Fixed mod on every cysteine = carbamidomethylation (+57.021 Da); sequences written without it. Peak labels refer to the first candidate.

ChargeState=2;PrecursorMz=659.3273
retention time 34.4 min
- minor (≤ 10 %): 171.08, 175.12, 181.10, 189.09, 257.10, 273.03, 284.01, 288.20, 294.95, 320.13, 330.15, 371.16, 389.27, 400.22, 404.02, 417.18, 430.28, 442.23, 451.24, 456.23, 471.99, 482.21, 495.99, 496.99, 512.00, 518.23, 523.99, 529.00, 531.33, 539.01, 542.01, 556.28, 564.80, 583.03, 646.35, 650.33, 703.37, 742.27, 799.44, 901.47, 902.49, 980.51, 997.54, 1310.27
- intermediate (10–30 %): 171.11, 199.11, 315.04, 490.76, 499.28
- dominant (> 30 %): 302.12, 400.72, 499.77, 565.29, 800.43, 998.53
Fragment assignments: {"499.77": "y10++", "800.43": "y8", "998.53": "y10", "565.29": "y11++", "400.72": "y8++", "302.12": "b3-H2O", "199.11": "int. PT", "490.76": "y10-H2O++", "171.11": "int. PT-CO", "650.33": "prec-H2O++", "189.09": "b2", "901.47": "y9", "531.33": "y5", "330.15": "int. TMP", "518.23": "b5", "703.37": "y7", "171.08": "b2-H2O", "320.13": "b3", "451.24": "y9++", "646.35": "y6", "417.18": "b4", "980.51": "y10-H2O", "175.12": "y1", "556.28": "y11-H2O++", "430.28": "y4", "442.23": "y9-H2O++", "371.16": "int. TPGN[+0.9840]", "288.20": "y2", "181.10": "int. PT-H2O"}
Putative peptide: STMPTPGN[+0.9840]TAALR
Assignment confidence: almost certain
Modifications: deamidation on N8; Chemical formula: C54H92N16O20S; Calculated monoisotopic mass: 1316.6395 Da; Precursor error: +0.5 ppm; Backbone bonds with an ion: 10 of 12; From protein: Conserved oligomeric Golgi complex subunit 5 (COG5, Q9UP83); Protein's organism: Homo sapiens; Measured neutral mass: 1316.640 Da; Order taken from the database: S1-T2

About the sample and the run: Sample origin: Homo sapiens. The peptides result from digestion with trypsin. Fragmentation: HCD.